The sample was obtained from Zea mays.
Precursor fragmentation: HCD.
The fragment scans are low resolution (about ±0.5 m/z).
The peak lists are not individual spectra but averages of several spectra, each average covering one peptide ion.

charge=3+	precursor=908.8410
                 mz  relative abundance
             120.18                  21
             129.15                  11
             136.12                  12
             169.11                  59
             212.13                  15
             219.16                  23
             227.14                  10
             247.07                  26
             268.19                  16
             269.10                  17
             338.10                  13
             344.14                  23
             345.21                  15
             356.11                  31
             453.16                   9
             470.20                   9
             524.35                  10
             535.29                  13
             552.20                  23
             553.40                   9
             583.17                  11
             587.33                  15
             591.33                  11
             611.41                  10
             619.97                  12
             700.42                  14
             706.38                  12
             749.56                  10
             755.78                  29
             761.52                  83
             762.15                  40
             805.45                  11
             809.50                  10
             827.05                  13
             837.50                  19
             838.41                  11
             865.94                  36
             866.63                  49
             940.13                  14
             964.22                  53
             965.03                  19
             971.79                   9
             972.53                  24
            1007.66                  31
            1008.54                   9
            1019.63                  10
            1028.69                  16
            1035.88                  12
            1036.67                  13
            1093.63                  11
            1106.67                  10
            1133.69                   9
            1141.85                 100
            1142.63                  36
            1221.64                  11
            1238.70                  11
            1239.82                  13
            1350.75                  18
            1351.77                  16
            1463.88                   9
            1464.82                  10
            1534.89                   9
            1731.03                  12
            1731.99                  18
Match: FVPVPNGSPVPVAIEDVVAHILELGR, high, 99%
Formula: C126H202N32O35
Calculated mass: 2723.5010 Da
Explained intensity: 51%
Order taken from the database: F1-V2, P5-G7, P9-V10, P11-V12, V18-A19, L22-E23, L24-R26
Peaks accounted for: 345.21 = y3, 587.33 = y5, 700.42 = y6, 837.50 = y7, 1007.66 = y9, 1106.67 = y10, 1221.64 = y11, 611.41 = y11^2, 1350.75 = y12, 1463.88 = y13, 1534.89 = y14, 1731.03 = y16, 865.94 = y16^2, 964.22 = y18^2, 1141.85 = y22^2, 761.52 = y22^3, 1239.82 = y24^2, 827.05 = y24^3, 247.07 = b2, 344.14 = b3, 356.11 = b7^2, 219.16 = a2, 120.18 = Imm-F, 838.41 = y7 isotope, 1008.54 = y9 isotope, 1351.77 = y12 isotope, 1464.82 = y13 isotope